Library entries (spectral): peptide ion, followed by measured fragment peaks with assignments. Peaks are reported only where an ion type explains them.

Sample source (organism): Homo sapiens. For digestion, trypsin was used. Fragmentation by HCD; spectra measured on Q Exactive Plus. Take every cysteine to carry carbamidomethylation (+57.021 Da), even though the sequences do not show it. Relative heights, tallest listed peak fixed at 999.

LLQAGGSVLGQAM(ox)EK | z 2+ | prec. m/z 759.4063
101.071 731 imm. Q
129.102 670 y1-H2O
130.086 269 y1-NH3
147.113 429 y1
199.181 999 a2
227.176 475 b2
257.125 103 int QAG
258.145 125 y2-H2O
355.234 441 b3
423.190 177 y3
430.230 130 y4-CH4SO
494.227 273 y4
637.313 253 y13-H2O++
679.308 600 y6
728.390 285 y7-CH4SO
792.393 417 y7
827.460 106 y8-CH4SO
891.453 125 y8
971.520 150 y10-CH4SO
978.486 98 y9
1028.532 388 y11-CH4SO
1035.514 168 y10
1092.536 412 y11
1099.570 371 y12-CH4SO
1163.574 493 y12
Estimated probability: 0.99